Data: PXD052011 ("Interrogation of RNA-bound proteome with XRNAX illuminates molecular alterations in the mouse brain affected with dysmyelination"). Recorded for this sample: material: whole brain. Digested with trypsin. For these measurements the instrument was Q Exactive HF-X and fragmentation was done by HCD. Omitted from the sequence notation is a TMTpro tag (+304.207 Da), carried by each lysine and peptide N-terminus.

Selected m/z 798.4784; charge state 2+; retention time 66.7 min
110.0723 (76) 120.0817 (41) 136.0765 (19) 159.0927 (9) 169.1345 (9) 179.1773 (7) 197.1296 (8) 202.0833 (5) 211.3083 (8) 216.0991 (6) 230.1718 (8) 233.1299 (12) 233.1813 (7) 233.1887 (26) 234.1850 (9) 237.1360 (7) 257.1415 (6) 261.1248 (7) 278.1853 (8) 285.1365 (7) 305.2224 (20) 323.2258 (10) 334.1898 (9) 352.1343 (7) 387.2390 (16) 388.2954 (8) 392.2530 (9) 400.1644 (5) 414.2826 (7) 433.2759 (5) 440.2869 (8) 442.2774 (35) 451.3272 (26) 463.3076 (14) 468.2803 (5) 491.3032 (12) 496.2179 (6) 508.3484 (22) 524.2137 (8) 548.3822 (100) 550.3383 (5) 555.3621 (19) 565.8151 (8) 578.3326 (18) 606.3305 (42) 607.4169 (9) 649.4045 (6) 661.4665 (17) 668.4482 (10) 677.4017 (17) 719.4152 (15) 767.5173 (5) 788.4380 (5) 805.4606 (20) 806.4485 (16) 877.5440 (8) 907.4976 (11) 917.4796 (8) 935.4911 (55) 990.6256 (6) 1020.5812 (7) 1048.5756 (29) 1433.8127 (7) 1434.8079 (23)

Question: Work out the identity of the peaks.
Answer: y1 +K (451.3272), y2 +P (548.3822), y3 +L (661.4665), y5 +SE (877.5440), y6 +L (990.6256), b1 +W (491.3032), b2 +D (606.3305), b3 +L (719.4152), b4 +S (806.4485), b5 +E (935.4911), b6 +L (1048.5756), b4-H2O (788.4380), b5-H2O (917.4796), a1 (463.3076), a2 (578.3326), a5 (907.4976), a6 (1020.5812), immonium W (159.0927)

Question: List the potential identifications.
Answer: WDLSELPK
Estimated probability: 99%
Could also be: nothing close

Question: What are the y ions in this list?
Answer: y1, y2, y3, y5 and y6.